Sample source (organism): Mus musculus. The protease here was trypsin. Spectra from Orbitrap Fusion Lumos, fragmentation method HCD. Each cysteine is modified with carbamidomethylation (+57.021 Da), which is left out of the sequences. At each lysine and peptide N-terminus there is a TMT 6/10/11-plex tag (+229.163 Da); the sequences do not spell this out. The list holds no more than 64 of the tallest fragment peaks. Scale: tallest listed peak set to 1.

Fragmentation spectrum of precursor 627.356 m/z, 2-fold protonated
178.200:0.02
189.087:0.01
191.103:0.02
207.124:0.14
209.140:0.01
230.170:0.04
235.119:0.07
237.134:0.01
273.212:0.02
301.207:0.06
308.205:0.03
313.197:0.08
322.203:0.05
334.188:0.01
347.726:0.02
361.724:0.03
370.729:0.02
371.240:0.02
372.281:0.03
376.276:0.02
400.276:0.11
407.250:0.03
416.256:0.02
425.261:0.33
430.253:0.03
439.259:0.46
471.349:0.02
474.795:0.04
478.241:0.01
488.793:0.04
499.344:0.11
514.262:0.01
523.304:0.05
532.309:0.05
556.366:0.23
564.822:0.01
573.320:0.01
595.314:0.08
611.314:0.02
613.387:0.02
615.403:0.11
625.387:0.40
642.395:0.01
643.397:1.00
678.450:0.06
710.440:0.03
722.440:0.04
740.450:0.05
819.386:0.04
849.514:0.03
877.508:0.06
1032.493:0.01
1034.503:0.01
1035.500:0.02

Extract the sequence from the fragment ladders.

The precursor at m/z 627.356, charge 2+, has a neutral mass of 1252.697 Da.

y series, C-terminal end first, starting from the mass of water plus a proton (19.018):
y2 191.103: +172.085 = a mass that would fit A + T
y ion 514.262: +323.159 = an unread stretch
y ion 611.314: +97.052 = P
Delta (MH+ - last y): 642.39 = an unread stretch

b-ion series, N-terminus onward, starting at 1.007 (a proton):
b1 301.207: +300.200 = A with the terminal +229.16
b2 400.276: +99.069 = V
b3 499.344: +99.068 = V
b4 556.366: +57.022 = G
b5 643.397: +87.031 = S
b6 740.450: +97.053 = P
b7 877.508: +137.058 = H

Between the cleavages of b 877.508 and y 191.103, by the precursor mass: 186.10 = a mass that would fit S + V

These steps get as far as AVVGSPH[gap 186.10][gap 172.085], leaving the gaps open.

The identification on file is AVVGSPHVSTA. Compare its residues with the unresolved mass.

186.10 = VS (calculated 186.100)
172.085 = TA (calculated 172.085)
Calculated mass 1252.698 Da; observed 1252.697 Da.

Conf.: secure
Interpreted peaks: 643.397 b5 | 439.259 b7^2 | 625.387 b5-18 | 556.366 b4 | 207.124 PH-28 internal | 615.403 a5 | 400.276 b2 | 499.344 b3 | 235.119 PH internal | 877.508 b7 | 301.207 b1 | 523.304 b9-18^2 | 532.309 b9^2 | 740.450 b6 | 722.440 b6-18 | 488.793 b8^2 | 230.170 whole tag | 430.253 b7-18^2 | 849.514 a7 | 372.281 a2 | 273.212 a1 | 611.314 y6 | 191.103 y2 | 471.349 a3 | 334.188 PHV internal | 237.134 HV internal | 189.087 ST internal | 209.140 HV-28 internal | 514.262 y5